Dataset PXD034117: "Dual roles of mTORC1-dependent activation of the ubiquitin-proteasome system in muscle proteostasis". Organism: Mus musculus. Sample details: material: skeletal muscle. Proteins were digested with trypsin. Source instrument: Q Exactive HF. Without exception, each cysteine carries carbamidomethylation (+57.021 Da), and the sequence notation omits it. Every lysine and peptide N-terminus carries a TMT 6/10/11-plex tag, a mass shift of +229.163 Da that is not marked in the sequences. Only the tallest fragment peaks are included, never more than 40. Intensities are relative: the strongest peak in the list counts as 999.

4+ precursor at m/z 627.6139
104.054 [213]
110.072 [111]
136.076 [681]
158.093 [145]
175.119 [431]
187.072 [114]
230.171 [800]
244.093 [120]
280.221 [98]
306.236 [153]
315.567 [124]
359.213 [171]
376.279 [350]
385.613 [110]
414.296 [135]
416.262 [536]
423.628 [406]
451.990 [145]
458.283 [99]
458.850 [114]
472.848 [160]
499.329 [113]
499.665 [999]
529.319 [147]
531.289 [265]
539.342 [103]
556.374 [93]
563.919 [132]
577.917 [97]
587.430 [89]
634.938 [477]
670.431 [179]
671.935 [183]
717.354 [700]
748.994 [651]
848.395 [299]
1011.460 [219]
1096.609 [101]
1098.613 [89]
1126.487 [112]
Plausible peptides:
1. KKPLNIDYMGEDQLR (prob. 0.99)
Formula: C103[13C]12H190N25[15N]3O31S | Explained intensity: 75% | Cleavages seen: 11 of 14 | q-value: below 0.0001 | From protein: Troponin T, slow skeletal muscle (Tnnt1, O88346) | Position in protein: 190-204 | Residues the ladder does not order: P3-L4, G10-E11, Q13-L14
Identified fragments: y1 +R (175.119) | y3 +QL (416.262) | y4 +D (531.289) | y6 +GE (717.354) | y7 +M (848.395) | y8 +Y (1011.460) | y9 +D (1126.487) | b1 +K (587.430) | b2^2 +K (472.848) | b2^3 (315.567) | b4^2 +PL (577.917) | b4^3 (385.613) | b5^2 +N (634.938) | b5^3 (423.628) | b7^2 +ID (748.994) | b7^3 (499.665) | y1-17 (158.093) | int. GE (187.072) | int. DQ (244.093) | immonium M (104.054) | immonium Y (136.076) | tag ion (230.171)